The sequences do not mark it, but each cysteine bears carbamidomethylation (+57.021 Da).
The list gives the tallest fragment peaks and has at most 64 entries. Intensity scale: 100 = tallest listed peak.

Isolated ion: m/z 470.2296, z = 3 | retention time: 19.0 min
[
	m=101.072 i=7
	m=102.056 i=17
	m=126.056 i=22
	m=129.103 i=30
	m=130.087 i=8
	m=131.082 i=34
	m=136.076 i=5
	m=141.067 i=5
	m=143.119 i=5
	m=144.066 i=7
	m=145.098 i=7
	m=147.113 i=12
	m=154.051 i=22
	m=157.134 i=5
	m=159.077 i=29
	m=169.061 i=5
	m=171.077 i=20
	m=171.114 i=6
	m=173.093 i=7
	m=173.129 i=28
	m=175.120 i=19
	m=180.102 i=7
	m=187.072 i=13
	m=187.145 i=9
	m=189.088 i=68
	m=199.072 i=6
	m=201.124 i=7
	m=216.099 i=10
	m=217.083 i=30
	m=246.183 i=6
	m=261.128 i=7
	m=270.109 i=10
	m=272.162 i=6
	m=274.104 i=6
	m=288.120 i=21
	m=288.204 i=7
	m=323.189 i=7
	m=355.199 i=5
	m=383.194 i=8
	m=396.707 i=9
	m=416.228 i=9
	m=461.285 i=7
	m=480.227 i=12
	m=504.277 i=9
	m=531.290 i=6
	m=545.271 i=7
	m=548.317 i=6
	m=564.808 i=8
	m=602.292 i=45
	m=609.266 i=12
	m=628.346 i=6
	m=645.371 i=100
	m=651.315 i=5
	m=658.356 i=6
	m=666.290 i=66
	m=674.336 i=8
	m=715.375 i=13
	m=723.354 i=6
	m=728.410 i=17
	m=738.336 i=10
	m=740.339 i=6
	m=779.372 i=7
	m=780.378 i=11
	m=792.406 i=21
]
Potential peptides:
#1 SEGETIM(ox)PSTGKR: high, 99%
Formula: C56H97N17O23S
Bonds covered: 7 of 12
Protein's organism: Sparus aurata
Observed mass: 1407.667 Da
Stretches of unproven order: S1-E2, E4-I6, T10-K12
Peak labels: immonium E at 102.06, y1 at 175.12, a2 at 189.09, b2-H2O at 199.07, b2 at 217.08, int GET-H2O at 270.11, b3 at 274.10, int GET at 288.12, y6 2+ at 323.19, y7 2+ at 396.71, y4 at 461.29, y5-NH3 at 531.29, y5 at 548.32, y6-NH3 at 628.35, y6 at 645.37, y7-CH4SO at 728.41, y7 at 792.41

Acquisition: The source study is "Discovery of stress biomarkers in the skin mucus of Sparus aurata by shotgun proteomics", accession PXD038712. Species sampled: Sparus aurata. Sample conditions: material: skin mucus; treatment: hypoxia. Digestion of the proteins employed trypsin. The measurements were made on Q Exactive.